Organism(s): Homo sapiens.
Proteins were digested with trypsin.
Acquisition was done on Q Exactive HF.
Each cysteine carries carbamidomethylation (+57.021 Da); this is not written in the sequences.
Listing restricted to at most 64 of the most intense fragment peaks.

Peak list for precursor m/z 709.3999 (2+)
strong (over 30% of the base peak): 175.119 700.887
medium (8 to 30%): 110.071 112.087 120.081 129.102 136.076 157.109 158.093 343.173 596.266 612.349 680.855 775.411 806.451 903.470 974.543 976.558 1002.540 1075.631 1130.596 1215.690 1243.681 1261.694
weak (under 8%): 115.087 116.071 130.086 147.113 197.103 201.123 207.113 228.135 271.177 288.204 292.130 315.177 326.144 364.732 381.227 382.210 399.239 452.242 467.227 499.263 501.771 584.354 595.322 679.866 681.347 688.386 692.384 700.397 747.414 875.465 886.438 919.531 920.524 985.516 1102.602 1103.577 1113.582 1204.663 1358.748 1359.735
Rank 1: RGEVGIYQVQLR (prob. 99%)
Mods: none | Formula: C62H104N20O18 | Mass error: +1.1 ppm | Matched intensity: 76% | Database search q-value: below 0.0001 | From protein: Integrin beta-4 (ITGB4, P16144) | Precursor neutral mass: 1416.785 Da | Order not shown by the fragments: none
Peak labels: 700.887 parent-17^2 | 175.119 y1 | 1261.694 y11 | 903.470 b8 | 612.349 b6 | 136.076 imm Y | 976.558 y8 | 1215.690 a11 | 1002.540 b9 | 1130.596 b10 | 1075.631 y9 | 775.411 b7 | 157.109 y1-18 | 158.093 y1-17 | 974.543 a9 | 1243.681 b11 | 343.173 b3 | 806.451 y6 | 112.087 imm R-17 | 271.177 y2-17 | 700.397 parent-18^2 | 1102.602 a10 | 1204.663 y10 | 292.130 int(YQ) | 326.144 b3-17 | 919.531 y7 | 584.354 a6 | 228.135 int(QV) | 886.438 b8-17 | 985.516 b9-17 | 747.414 a7 | 595.322 b6-17 | 399.239 y3-17 | 288.204 y2 | 1113.582 b10-17 | 197.103 b2-17 | 499.263 b5 | 452.242 b8^2 | 315.177 a3 | 501.771 b9^2